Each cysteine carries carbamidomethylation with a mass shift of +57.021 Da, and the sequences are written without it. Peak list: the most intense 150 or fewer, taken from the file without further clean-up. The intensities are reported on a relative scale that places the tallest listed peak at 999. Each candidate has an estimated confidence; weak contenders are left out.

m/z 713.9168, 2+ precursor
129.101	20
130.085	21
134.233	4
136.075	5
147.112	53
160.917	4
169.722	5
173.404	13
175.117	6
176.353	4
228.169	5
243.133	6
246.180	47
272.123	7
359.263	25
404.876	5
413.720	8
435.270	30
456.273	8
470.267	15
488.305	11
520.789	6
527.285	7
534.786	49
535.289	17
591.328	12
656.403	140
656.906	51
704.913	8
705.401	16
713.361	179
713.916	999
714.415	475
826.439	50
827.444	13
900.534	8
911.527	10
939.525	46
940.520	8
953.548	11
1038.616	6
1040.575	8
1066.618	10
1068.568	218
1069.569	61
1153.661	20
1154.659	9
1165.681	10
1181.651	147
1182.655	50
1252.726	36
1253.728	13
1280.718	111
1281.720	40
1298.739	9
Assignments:
* 147.112 = y1
* 246.180 = y2
* 359.263 = y3
* 488.305 = y4
* 900.534 = y8
* 656.403 = y12++
* 272.123 = b3
* 527.285 = b5
* 826.439 = b8
* 413.720 = b8++
* 939.525 = b9
* 470.267 = b9++
* 1068.568 = b10
* 534.786 = b10++
* 1181.651 = b11
* 591.328 = b11++
* 1280.718 = b12
* 129.101 = y1-H2O
* 130.085 = y1-NH3
* 228.169 = y2-H2O
* 1038.616 = y9-H2O
* 911.527 = a9
* 1040.575 = a10
* 1153.661 = a11
* 1252.726 = a12
* 704.913 = parent-H2O++
* 705.401 = parent-NH3++
* 713.916 = parent++
* 243.133 = internal-EI
* 535.289 = b10++ M+1
* 656.906 = y12++ M+1
* 714.415 = parent++ M+1
* 827.444 = b8 M+1
* 940.520 = b9 M+1
* 1069.569 = b10 M+1
* 1154.659 = a11 M+1
* 1182.655 = b11 M+1
* 1253.728 = a12 M+1
* 1281.720 = b12 M+1
Rank 1: DGVVRGEIIELVK
Certainty: confident, 99%
Chemical formula: C63H111N17O20
Calculated mass: 1425.8191 Da
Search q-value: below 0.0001
From protein: 30S ribosomal protein S1 (rpsA, A0A0D8FSJ1)
Neutral mass: 1425.819 Da

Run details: The sample analysed here came from Ferrimicrobium acidiphilum DSM 19497. Sample details: strain: DSM 19497; material: cells. The sample was digested using trypsin. Instrument and fragmentation method: Orbitrap Fusion, HCD.